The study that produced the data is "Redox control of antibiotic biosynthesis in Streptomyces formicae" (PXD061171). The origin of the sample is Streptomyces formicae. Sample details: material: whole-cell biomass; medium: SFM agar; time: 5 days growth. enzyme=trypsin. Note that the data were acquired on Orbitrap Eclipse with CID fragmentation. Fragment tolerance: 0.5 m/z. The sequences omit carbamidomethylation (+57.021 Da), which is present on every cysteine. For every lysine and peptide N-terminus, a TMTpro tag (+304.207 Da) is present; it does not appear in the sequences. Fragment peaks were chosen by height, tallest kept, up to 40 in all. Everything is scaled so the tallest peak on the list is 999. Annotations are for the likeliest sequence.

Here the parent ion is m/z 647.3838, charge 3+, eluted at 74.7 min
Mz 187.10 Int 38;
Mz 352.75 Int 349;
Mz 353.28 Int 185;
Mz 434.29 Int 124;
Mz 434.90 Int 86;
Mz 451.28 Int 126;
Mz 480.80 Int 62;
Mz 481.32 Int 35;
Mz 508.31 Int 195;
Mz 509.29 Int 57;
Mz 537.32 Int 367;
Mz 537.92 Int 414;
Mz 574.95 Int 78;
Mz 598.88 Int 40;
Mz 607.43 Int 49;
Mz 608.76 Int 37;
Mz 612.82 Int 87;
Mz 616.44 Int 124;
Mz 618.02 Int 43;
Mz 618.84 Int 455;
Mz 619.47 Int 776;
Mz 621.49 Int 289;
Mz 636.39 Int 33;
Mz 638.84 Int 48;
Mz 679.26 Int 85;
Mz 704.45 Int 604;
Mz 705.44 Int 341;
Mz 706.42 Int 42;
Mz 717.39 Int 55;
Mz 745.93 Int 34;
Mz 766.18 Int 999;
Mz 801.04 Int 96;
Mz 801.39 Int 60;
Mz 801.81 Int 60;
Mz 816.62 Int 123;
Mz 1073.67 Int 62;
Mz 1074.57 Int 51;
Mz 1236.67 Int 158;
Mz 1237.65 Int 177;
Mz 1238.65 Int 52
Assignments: 704.45 -> y4; 618.84 -> b8^2; 537.32 -> b7^2; 352.75 -> y4^2; 705.44 -> y4 M+1; 508.31 -> y2; 1236.67 -> b8; 451.28 -> y1; 616.44 -> a3; 1073.67 -> b7; 480.80 -> b6^2; 509.29 -> y2 M+1; 1074.57 -> b7 M+1; 607.43 -> y3
Matches: {"ELPTSQLYPVGK": "confident"}
Calculated mass: 1939.1276 Da
Precursor mass error: +1.0 ppm
Explained intensity: 42%
Bond coverage: 6 of 11
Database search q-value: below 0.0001
Order not fixed by the main ion series: E1-Q6